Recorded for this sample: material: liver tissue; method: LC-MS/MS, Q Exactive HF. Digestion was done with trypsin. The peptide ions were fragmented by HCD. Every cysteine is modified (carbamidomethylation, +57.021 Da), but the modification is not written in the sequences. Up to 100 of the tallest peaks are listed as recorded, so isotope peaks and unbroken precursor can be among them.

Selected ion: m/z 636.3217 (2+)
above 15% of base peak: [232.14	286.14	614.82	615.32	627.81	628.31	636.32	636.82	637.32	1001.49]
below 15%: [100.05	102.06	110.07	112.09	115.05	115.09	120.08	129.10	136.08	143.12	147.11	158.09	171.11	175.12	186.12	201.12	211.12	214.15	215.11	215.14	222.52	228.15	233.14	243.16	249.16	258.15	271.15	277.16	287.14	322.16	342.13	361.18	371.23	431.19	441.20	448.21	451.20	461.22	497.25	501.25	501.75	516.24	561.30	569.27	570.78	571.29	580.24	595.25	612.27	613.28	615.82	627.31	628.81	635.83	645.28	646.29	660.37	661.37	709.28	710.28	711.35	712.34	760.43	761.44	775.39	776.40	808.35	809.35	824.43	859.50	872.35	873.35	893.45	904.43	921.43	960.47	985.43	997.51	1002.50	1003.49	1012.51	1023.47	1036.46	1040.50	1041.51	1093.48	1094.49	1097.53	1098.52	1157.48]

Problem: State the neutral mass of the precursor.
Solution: 1270.629 Da; that is (m/z − 1.00728) times 2.

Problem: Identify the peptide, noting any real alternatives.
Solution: {"[+43.0058]-ARPEDVISEGR": 0.99}

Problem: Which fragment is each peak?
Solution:
* 636.32 = precursor^2+
* 636.82 = precursor^2+ M+1
* 627.81 = precursor-NH3^2+
* 1001.49 = y9
* 232.14 = y2
* 637.32 = precursor^2+ M+2
* 628.31 = precursor-NH3^2+ M+1
* 660.37 = y6
* 271.15 = b2
* 612.27 = b5
* 175.12 = y1
* 1002.50 = y9 M+1
* 501.25 = y9^2+
* 775.39 = y7
* 711.35 = b6
* 158.09 = y1-NH3
* 1040.50 = b9
* 448.21 = y4
* 112.09 = R-NH3 immonium
* 628.81 = precursor-NH3^2+ M+2
* 904.43 = y8
* 570.78 = y10-NH3^2+
* 661.37 = y6 M+1
* 201.12 = int(IS)
* 342.13 = int(PED)
* 824.43 = b7
* 561.30 = y5
* 613.28 = b5 M+1
* 627.31 = precursor-H2O^2+
* 215.11 = y2-NH3
* 1041.51 = b9 M+1
* 497.25 = b4
* 1012.51 = a9
* 1003.49 = y9 M+2
* 595.25 = b5-NH3
* 102.06 = E immonium
* 431.19 = y4-NH3
* 115.05 = b1
* 501.75 = y9^2+ M+1
* 571.29 = y10-NH3^2+ M+1
* 243.16 = a2
* 1097.53 = b10
* 1023.47 = b9-NH3
* 233.14 = y2 M+1
* 441.20 = int(PEDV)
* 776.40 = y7 M+1
* 893.45 = b8-H2O
* 361.18 = y3